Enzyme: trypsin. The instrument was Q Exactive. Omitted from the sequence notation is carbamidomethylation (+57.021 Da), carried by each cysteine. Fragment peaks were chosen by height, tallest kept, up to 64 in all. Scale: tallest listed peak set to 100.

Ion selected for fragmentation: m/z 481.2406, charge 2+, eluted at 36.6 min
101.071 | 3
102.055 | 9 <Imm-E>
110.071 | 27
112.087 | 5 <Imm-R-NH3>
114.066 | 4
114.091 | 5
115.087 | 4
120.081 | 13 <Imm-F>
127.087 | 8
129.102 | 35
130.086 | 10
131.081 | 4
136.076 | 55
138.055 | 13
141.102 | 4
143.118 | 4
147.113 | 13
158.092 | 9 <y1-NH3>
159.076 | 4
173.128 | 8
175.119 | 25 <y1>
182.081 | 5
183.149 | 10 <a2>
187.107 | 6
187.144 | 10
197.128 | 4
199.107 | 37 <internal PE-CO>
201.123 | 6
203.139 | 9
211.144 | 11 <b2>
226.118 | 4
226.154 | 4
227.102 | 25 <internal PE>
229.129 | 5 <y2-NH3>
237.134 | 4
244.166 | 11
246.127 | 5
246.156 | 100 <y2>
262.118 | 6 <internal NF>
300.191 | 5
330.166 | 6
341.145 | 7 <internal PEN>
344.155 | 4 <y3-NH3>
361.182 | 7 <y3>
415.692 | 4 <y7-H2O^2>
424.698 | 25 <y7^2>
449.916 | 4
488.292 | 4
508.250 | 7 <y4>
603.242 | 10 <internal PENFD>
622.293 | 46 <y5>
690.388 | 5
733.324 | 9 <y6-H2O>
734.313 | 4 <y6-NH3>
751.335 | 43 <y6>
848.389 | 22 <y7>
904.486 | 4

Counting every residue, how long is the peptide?
The peptide is 8 residues long.

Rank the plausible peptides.
#1 LPENFDAR | 0.99

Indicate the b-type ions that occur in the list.
b2.

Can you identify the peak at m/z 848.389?
Peak at m/z 848.389, assigned y7: the last 7 residues (PENFDAR), charge 1+.

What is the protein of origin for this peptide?
Cathepsin B (CTSB, A0A3Q2LB56), residues 124 to 131.